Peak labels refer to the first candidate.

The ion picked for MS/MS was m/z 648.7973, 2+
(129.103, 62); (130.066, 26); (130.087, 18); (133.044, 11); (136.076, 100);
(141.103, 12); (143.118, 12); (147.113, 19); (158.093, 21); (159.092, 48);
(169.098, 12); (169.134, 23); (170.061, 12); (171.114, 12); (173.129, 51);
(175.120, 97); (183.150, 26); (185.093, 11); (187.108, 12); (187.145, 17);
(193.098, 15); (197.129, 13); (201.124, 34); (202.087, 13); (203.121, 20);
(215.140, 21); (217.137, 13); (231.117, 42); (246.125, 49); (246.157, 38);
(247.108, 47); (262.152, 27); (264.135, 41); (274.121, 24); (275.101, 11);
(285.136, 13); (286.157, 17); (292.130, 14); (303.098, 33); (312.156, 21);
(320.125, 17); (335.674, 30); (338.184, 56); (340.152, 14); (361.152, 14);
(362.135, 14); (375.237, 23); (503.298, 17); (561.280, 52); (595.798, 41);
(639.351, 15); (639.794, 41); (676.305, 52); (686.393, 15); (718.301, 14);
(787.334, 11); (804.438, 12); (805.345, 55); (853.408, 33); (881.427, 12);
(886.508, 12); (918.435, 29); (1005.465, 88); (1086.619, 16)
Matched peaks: 175.120 is y1+ +R; 246.157 is y2+ +A; 561.280 is y4+ +WE; 676.305 is y5+ +N[Deamidated]; 805.345 is y6+ +Q[Deamidated]; 918.435 is y7+ +L; 1005.465 is y8+ +S; 292.130 is b2+ +QY; 158.093 is y1-NH3+; 787.334 is y6-H2O+; 274.121 is b2-H2O+; 275.101 is b2-NH3+; 361.152 is b3-H2O+; 362.135 is b3-NH3+; 718.301 is b6-H2O+; 264.135 is a2+; 639.794 is p-H2O++; 173.129 is internal SL-CO; 201.124 is internal SL; 136.076 is immonium Y; 159.092 is immonium W
Ranking:
* QYSLQ[Deamidated]N[Deamidated]WEAR (prob. 0.99)
Molecular formula: C57H81N15O20
Intensity explained: 47%
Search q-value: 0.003
Source protein: Glutathione synthetase (GSS, P48637)
Species: Homo sapiens
Neutral mass: 1295.580 Da
Order not shown by the fragments: Q1-Y2, W7-E8

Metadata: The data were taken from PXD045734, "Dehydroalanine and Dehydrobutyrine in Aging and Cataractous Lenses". Source organism: Homo sapiens. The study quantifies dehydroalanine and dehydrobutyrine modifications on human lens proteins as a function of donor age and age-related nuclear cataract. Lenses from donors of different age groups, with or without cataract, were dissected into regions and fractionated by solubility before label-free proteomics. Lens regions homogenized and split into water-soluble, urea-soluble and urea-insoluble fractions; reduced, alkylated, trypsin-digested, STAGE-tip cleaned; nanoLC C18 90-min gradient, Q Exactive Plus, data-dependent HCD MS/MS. Sample conditions: material: lens fiber cells; extract: urea-insoluble fraction; lens region: outer nucleus. The sample was digested using trypsin. For these spectra the fragmentation method was HCD.